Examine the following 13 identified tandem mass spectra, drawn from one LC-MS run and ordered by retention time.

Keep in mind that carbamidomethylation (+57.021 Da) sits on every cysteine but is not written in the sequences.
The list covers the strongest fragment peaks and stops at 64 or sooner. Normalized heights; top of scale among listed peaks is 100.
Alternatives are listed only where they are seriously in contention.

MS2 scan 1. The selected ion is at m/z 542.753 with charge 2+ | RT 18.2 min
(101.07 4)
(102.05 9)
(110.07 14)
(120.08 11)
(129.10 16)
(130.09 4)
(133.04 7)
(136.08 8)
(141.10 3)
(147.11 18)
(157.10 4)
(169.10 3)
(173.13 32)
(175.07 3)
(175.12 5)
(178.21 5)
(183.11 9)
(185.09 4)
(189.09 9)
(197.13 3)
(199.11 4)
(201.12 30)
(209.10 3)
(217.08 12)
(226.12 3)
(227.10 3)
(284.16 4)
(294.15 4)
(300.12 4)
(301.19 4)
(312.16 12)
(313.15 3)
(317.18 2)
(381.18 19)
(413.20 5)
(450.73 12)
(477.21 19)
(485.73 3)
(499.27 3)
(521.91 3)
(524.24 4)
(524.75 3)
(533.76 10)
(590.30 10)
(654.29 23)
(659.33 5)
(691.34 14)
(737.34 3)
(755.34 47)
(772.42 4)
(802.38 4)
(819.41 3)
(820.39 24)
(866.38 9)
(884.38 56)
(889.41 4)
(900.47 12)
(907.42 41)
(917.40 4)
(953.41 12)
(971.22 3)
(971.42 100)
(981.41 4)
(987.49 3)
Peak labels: 147.11: y(1); 294.15: y(2); 381.18: y(3); 654.29: y(5); 755.34: y(6); 884.38: y(7); 971.42: y(8); 201.12: b(2); 129.10: y(1)-18; 130.09: y(1)-17; 317.18: y(3)-64; 590.30: y(5)-64; 691.34: y(6)-64; 737.34: y(6)-18; 820.39: y(7)-64; 866.38: y(7)-18; 907.42: y(8)-64; 953.41: y(8)-18; 477.21: y(8)-18^2; 183.11: b(2)-18; 312.16: b(3)-18; 413.20: b(4)-18; 173.13: a(2); 189.09: int SE-28; 217.08: int SE; 102.05: E immonium; 133.04: C(cam) immonium
Suggested sequence: ISETLCSM[Oxidation]K (confidence 0.99)

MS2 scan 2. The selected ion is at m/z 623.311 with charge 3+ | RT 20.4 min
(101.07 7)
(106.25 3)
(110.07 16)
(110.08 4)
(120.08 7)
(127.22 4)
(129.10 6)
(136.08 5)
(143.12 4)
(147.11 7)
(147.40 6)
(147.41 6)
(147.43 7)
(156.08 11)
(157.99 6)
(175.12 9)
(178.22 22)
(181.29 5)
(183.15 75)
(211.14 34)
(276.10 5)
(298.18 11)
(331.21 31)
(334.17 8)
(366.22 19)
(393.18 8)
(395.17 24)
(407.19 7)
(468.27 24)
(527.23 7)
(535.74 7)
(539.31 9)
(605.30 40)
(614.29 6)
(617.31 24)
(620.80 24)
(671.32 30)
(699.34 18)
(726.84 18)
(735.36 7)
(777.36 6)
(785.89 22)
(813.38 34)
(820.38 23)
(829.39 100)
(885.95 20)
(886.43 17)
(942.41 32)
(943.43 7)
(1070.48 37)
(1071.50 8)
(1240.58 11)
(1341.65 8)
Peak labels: 175.12: y(1); 331.21: y(3); 468.27: y(4); 539.31: y(5); 699.34: y(6); 813.38: y(7); 407.19: y(7)^2; 942.41: y(8); 1070.48: y(9); 535.74: y(9)^2; 1240.58: y(11); 620.80: y(11)^2; 1341.65: y(12); 671.32: y(12)^2; 735.36: y(13)^2; 785.89: y(14)^2; 829.39: y(15)^2; 885.95: y(16)^2; 211.14: b(2); 298.18: b(3); 527.23: y(9)-17^2; 726.84: y(13)-17^2; 777.36: y(14)-17^2; 820.38: y(15)-18^2; 183.15: a(2); 617.31: parent-18^3; 101.07: Q immonium; 110.07: H immonium; 1071.50: y(9)+i
Suggested sequence: PLSTQTGIQENCAHGVR (confidence 0.90)

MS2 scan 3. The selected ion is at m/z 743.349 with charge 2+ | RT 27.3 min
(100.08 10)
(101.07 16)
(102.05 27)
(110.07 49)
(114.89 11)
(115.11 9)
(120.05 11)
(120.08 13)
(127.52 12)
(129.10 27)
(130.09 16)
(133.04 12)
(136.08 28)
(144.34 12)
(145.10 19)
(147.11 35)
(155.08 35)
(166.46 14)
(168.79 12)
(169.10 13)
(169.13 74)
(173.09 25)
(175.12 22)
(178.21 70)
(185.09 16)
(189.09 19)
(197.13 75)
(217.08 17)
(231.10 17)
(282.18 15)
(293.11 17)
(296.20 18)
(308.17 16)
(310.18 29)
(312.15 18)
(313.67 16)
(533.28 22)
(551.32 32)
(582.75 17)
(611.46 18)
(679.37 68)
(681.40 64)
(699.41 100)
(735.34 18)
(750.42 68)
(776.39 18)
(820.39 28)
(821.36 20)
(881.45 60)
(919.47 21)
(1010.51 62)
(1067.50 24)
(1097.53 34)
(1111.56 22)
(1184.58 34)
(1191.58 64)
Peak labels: 147.11: y(1); 310.18: y(2); 551.32: y(5); 679.37: y(6); 750.42: y(7); 881.45: y(8); 1010.51: y(9); 1097.53: y(10); 1184.58: y(11); 173.09: b(2); 129.10: y(1)-18; 130.09: y(1)-17; 155.08: b(2)-18; 145.10: a(2); 101.07: Q immonium; 102.05: E immonium; 136.08: Y immonium
Suggested sequence: ATESSEMAQGLAYK (confidence 0.99)

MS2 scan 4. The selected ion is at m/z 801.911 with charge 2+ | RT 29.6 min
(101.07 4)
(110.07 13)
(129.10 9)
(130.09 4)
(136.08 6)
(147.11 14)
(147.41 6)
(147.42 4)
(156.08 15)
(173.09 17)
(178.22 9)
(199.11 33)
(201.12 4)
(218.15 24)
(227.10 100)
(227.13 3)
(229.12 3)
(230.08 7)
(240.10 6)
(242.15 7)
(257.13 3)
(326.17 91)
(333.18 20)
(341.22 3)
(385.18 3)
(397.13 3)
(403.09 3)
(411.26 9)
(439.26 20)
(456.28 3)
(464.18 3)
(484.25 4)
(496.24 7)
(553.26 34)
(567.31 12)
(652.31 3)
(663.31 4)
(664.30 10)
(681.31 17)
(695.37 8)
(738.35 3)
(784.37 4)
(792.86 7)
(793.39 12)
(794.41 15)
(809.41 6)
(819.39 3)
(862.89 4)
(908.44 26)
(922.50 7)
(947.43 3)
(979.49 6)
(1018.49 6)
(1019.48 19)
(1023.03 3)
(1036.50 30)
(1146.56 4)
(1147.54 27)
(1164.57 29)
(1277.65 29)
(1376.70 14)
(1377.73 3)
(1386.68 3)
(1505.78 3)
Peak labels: 147.11: y(1); 218.15: y(2); 333.18: y(3); 496.24: y(4); 553.26: y(5); 681.31: y(6); 794.41: y(7); 908.44: y(8); 1036.50: y(9); 1164.57: y(10); 1277.65: y(11); 1376.70: y(12); 1505.78: y(13); 227.10: b(2); 326.17: b(3); 439.26: b(4); 567.31: b(5); 695.37: b(6); 809.41: b(7); 922.50: b(8); 129.10: y(1)-18; 130.09: y(1)-17; 201.12: y(2)-17; 663.31: y(6)-18; 664.30: y(6)-17; 1018.49: y(9)-18; 1019.48: y(9)-17; 1146.56: y(10)-18; 1147.54: y(10)-17; 199.11: a(2); 411.26: a(4); 793.39: parent-17^2; 229.12: int EV; 242.15: int LQ; 257.13: int QQ; 341.22: int VLQ; 464.18: int QGYD; 484.25: int LQQN; 101.07: Q immonium; 136.08: Y immonium
Suggested sequence: PEVLQQNLQGYDAK (confidence 0.99)

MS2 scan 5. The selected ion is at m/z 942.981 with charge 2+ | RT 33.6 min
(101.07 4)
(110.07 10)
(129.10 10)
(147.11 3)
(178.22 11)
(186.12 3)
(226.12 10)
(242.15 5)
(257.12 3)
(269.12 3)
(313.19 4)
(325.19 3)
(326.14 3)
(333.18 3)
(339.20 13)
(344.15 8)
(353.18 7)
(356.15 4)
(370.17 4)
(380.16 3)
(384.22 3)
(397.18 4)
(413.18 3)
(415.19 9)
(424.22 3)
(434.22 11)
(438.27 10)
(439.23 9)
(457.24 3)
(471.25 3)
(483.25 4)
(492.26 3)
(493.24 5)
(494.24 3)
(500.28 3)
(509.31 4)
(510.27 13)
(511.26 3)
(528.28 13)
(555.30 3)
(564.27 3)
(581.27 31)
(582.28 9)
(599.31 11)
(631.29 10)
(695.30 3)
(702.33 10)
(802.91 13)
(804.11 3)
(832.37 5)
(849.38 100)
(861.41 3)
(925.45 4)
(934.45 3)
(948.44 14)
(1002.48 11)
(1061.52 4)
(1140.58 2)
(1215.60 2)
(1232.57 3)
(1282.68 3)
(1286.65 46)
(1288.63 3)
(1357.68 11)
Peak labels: 356.15: y(3); 413.18: y(4); 581.27: y(6); 695.30: y(7); 849.38: y(9); 948.44: y(10); 1061.52: y(11); 1286.65: y(13); 1357.68: y(14); 344.15: b(4); 415.19: b(5); 528.28: b(6); 599.31: b(7); 269.12: b(3)-18; 326.14: b(4)-18; 397.18: b(5)-18; 510.27: b(6)-18; 511.26: b(6)-17; 582.28: b(7)-17; 500.28: a(6); 934.45: parent-17^2; 226.12: int PQ; 242.15: int QL; 257.12: int QGA; 313.19: int GALA; 339.20: int PQL; 438.27: int PQLV; 494.24: int PGNPAG; 101.07: Q immonium; 110.07: H immonium
Suggested sequence: ASQGALAPQLVPGNPAGHAE (confidence 0.99)

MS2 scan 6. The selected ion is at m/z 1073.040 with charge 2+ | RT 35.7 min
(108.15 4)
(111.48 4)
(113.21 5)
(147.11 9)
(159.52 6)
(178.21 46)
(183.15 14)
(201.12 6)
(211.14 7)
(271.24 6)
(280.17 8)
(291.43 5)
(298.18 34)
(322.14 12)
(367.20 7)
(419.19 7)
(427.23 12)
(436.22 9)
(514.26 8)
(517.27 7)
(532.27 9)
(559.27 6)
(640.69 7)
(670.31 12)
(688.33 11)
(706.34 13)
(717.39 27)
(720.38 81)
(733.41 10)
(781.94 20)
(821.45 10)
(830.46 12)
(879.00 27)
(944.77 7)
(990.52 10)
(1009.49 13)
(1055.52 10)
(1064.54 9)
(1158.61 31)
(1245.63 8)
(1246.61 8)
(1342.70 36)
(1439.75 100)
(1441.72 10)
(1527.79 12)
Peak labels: 147.11: y(1); 517.27: y(5); 717.39: y(7); 990.52: y(10); 1158.61: y(12); 1245.63: y(13); 1342.70: y(14); 1439.75: y(15); 720.38: y(15)^2; 211.14: b(2); 298.18: b(3); 532.27: b(5); 706.34: b(7); 201.12: y(2)-17; 280.17: b(3)-18; 427.23: b(4)-18; 514.26: b(5)-18; 688.33: b(7)-18; 183.15: a(2); 1064.54: parent-17^2; 322.14: int SFS
Suggested sequence: PLSFSSSPPSPASSVSLNQGAK (confidence 0.99)

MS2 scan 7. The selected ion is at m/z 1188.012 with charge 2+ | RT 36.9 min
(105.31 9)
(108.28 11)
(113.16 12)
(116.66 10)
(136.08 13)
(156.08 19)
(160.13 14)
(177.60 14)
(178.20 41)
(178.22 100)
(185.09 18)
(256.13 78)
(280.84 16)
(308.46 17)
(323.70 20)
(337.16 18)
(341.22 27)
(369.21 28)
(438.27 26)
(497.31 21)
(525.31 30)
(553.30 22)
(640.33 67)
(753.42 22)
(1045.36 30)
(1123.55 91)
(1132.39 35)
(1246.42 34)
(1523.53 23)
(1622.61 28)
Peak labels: 156.08: y(1); 1045.36: y(9); 1132.39: y(10); 1246.42: y(11); 1523.53: y(13); 1622.61: y(14); 185.09: b(2); 256.13: b(3); 369.21: b(4); 525.31: b(6); 640.33: b(7); 753.42: b(8); 341.22: a(4); 497.31: a(6); 438.27: int PALGV; 553.30: int PALGVD; 136.08: Y immonium
Suggested sequence: SPALGVDIVNYNSGCNENEADH (confidence 0.99)

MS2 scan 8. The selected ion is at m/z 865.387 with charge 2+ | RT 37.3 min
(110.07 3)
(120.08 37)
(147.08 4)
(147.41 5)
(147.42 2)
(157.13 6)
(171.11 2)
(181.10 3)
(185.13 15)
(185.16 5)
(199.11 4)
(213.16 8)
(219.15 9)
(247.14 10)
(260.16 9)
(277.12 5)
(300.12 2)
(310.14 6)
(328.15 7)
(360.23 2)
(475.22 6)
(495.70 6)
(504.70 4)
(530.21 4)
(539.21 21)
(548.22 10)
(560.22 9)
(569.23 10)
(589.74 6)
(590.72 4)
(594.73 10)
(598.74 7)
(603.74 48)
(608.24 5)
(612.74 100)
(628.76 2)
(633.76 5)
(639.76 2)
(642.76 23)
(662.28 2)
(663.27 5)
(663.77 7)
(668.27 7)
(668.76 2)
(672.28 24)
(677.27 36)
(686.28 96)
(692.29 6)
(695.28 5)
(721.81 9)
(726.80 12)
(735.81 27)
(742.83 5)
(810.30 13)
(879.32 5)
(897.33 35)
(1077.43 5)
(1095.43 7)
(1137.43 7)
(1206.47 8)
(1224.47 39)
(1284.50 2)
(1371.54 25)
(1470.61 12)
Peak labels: 147.08: y(2); 260.16: y(3); 300.12: b(3); 608.24: b(6); 695.28: b(7); 897.33: b(9); 1095.43: b(11); 548.22: b(11)^2; 1224.47: b(12); 612.74: b(12)^2; 1371.54: b(13); 686.28: b(13)^2; 1470.61: b(14); 735.81: b(14)^2; 677.27: b(7)-18; 879.32: b(9)-18; 1077.43: b(11)-18; 539.21: b(11)-18^2; 1206.47: b(12)-18; 603.74: b(12)-18^2; 726.80: b(14)-18^2; 157.13: int LA-28; 171.11: int PT-28; 181.10: int PT-18; 185.13: int LA; 185.16: int VL-28; 199.11: int PT; 213.16: int VL; 219.15: int FV-28; 247.14: int FV; 277.12: int EF; 310.14: int PTE-18; 328.15: int PTE; 360.23: int FVL; 475.22: int PTEF; 110.07: H immonium; 120.08: F immonium
Suggested sequence: SPDGNHSSDPTEFVLAG (confidence 0.98)

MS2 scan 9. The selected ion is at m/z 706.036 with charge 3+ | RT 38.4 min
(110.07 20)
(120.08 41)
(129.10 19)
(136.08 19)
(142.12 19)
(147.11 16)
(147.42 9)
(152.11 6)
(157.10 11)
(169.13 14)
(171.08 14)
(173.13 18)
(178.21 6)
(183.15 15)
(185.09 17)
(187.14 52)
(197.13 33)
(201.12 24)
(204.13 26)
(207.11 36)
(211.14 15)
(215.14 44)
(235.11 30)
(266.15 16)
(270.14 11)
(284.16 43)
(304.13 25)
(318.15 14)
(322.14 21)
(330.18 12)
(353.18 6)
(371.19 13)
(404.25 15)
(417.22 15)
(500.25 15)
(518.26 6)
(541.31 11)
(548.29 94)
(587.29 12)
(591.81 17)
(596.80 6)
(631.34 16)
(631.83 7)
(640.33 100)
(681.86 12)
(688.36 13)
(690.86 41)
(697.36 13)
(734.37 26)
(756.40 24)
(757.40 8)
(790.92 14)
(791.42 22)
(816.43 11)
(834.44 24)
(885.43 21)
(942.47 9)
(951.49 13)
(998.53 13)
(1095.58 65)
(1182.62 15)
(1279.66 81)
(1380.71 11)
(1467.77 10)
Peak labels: 147.11: y(1); 204.13: y(2); 404.25: y(4); 541.31: y(5); 756.40: y(7); 885.43: y(8); 998.53: y(9); 1095.58: y(10); 548.29: y(10)^2; 1182.62: y(11); 591.81: y(11)^2; 1279.66: y(12); 640.33: y(12)^2; 1380.71: y(13); 690.86: y(13)^2; 734.37: y(14)^2; 790.92: y(15)^2; 834.44: y(16)^2; 951.49: y(18)^2; 215.14: b(2); 129.10: y(1)-18; 631.83: y(12)-17^2; 681.86: y(13)-18^2; 942.47: y(18)-18^2; 197.13: b(2)-18; 284.16: b(3)-18; 518.26: b(5)-18; 631.34: b(6)-18; 187.14: a(2); 157.10: int PS-28; 173.13: int SL-28; 183.15: int PL-28; 185.09: int PS; 201.12: int SL; 207.11: int SF-28; 211.14: int PL; 235.11: int SF; 304.13: int SFS-18; 322.14: int SFS; 110.07: H immonium; 120.08: F immonium; 757.40: y(7)+i; 791.42: y(15)^2+i
Suggested sequence: LTSFSLSTPSPLETNHSLGK (confidence 0.99)

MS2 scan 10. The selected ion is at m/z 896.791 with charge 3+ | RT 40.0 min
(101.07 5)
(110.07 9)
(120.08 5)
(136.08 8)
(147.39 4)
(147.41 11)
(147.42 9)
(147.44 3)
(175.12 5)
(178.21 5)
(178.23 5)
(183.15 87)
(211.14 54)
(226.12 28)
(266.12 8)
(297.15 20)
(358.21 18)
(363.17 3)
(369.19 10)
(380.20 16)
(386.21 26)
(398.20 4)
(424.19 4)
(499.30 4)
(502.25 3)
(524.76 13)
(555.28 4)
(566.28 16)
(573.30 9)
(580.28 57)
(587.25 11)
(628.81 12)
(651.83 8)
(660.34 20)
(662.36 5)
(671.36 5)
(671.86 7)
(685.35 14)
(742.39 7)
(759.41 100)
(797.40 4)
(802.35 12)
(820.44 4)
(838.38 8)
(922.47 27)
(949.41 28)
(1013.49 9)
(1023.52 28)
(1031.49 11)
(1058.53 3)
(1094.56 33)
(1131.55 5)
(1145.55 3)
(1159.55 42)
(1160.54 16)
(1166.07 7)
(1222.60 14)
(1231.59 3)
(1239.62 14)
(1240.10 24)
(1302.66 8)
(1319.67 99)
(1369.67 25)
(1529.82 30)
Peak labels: 175.12: y(1); 386.21: y(3); 499.30: y(4); 662.36: y(5); 759.41: y(6); 922.47: y(7); 1023.52: y(8); 1094.56: y(9); 1319.67: y(11); 660.34: y(11)^2; 1529.82: y(13); 1058.53: y(18)^2; 1166.07: y(20)^2; 1239.62: y(21)^2; 211.14: b(2); 358.21: b(3); 573.30: b(5); 1031.49: b(9); 1159.55: b(10); 580.28: b(10)^2; 628.81: b(11)^2; 685.35: b(12)^2; 369.19: y(3)-17; 742.39: y(6)-17; 651.83: y(11)-17^2; 820.44: y(14)-18^2; 1013.49: b(9)-18; 183.15: a(2); 1131.55: a(10); 226.12: int QP; 266.12: int HQ; 297.15: int PQA; 363.17: int FSQ; 398.20: int PQAT; 424.19: int YPY; 101.07: Q immonium; 110.07: H immonium; 120.08: F immonium; 136.08: Y immonium; 1160.54: b(10)+i; 1240.10: y(21)^2+i
Suggested sequence: PIFSQYASHQPLPQATYPYLPNR (confidence 0.99)

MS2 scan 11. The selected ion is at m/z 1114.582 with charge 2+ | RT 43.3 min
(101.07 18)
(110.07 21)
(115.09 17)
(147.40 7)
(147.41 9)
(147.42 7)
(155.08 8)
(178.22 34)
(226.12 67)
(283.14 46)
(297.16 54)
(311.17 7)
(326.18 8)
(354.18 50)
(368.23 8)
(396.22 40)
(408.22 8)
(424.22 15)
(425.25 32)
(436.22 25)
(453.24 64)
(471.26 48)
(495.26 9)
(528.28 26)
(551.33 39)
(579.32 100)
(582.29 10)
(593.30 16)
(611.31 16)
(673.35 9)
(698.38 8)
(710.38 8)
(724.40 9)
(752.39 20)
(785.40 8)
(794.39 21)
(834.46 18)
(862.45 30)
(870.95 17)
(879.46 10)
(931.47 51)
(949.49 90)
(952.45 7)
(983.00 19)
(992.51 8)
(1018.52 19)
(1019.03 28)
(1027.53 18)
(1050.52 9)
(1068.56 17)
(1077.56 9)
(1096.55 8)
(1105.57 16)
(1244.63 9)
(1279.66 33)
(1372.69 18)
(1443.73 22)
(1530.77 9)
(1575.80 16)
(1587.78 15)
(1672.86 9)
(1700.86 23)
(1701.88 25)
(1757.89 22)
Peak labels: 471.26: y(5); 528.28: y(6); 698.38: y(8); 785.40: y(9); 1279.66: y(14); 1050.52: y(21)^2; 579.32: b(6); 862.45: b(8); 949.49: b(9); 1244.63: b(12); 1372.69: b(13); 1443.73: b(14); 1530.77: b(15); 1587.78: b(16); 794.39: b(16)^2; 1700.86: b(17); 1757.89: b(18); 879.46: b(18)^2; 1027.53: b(21)^2; 1068.56: y(12)-17; 1077.56: y(22)-17^2; 311.17: b(4)-18; 931.47: b(9)-18; 870.95: b(18)-17^2; 983.00: b(20)-18^2; 1018.52: b(21)-18^2; 1019.03: b(21)-17^2; 101.07: a(2); 551.33: a(6); 834.46: a(8); 1672.86: a(17); 1105.57: parent-18^2; 155.08: int GP; 226.12: int PQ; 283.14: int GPQ; 297.16: int PQA; 354.18: int GPQA; 396.22: int LGPQ; 424.22: int PPTQ; 495.26: int PPTQA; 582.29: int PPTQAS; 110.07: H immonium; 1701.88: b(17)+i
Suggested sequence: GASLLHPWSPPTQASGLGPQAVG (confidence 0.99)

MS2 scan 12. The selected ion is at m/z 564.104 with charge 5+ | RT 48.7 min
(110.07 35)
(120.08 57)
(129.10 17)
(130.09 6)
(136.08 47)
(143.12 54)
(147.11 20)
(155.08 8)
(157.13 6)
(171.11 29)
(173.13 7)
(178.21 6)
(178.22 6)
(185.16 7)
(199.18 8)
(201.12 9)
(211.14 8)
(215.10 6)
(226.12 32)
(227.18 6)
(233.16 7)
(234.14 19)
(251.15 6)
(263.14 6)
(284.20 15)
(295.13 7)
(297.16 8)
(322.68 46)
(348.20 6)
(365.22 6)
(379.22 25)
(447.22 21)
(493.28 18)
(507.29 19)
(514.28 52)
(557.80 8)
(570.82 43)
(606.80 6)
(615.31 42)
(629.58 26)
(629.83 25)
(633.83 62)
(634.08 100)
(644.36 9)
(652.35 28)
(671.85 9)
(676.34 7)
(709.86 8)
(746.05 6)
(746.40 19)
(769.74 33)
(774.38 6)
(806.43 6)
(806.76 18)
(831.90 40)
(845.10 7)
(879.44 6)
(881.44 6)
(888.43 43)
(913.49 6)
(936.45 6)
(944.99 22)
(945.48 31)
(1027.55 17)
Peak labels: 147.11: y(1); 234.14: y(2); 1027.55: y(9); 514.28: y(9)^2; 570.82: y(10)^2; 652.35: y(11)^2; 709.86: y(12)^2; 774.38: y(13)^2; 831.90: y(14)^2; 888.43: y(15)^2; 944.99: y(16)^2; 746.05: y(19)^3; 769.74: y(20)^3; 171.11: b(2); 284.20: b(3); 129.10: y(1)-18; 130.09: y(1)-17; 879.44: y(15)-18^2; 143.12: a(2); 173.13: int LS-28; 199.18: int II-28; 201.12: int LS; 211.14: int IP; 226.12: int PQ; 227.18: int II; 251.15: int LH; 297.16: int PQA; 348.20: int PLH; 507.29: int PQAPL; 644.36: int PQAPLH; 110.07: H immonium; 136.08: Y immonium; 746.40: y(19)^3+i; 945.48: y(16)^2+i
Suggested sequence: GIIPQAPLHLLDEDYLGQARHMLSK at M+1 (confidence 0.98)

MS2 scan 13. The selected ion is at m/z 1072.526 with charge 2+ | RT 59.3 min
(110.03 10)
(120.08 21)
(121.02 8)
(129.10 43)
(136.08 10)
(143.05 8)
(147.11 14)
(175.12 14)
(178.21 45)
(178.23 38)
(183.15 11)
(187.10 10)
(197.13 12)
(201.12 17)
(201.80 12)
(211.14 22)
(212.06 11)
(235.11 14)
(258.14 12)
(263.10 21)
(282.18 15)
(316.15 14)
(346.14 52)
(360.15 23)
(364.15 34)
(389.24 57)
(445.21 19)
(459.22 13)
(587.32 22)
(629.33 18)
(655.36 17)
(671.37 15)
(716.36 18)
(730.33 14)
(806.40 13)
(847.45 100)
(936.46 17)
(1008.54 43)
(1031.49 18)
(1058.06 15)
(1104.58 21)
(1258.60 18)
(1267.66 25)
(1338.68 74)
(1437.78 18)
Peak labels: 389.24: y(3); 847.45: y(7); 1104.58: y(10); 1267.66: y(11); 1338.68: y(12); 1437.78: y(13); 263.10: b(2); 364.15: b(3); 346.14: b(3)-18; 445.21: b(4)-18; 235.11: a(2); 183.15: int LP-28; 201.12: int TV; 211.14: int LP; 258.14: int KE; 316.15: int TVD; 360.15: int PDF; 459.22: int PDFV; 587.32: int PDFVK; 716.36: int PDFVKE; 120.08: F immonium; 136.08: Y immonium
Suggested sequence: DFTVDEVAYSGLPDFVKEL (confidence 0.90)

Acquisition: Recorded for this sample: run type: standard; material: synthetic tryptic peptide pool. The measurements used Orbitrap Fusion ETD as the mass spectrometer and HCD for fragmentation. Sample: chemically synthesised peptides.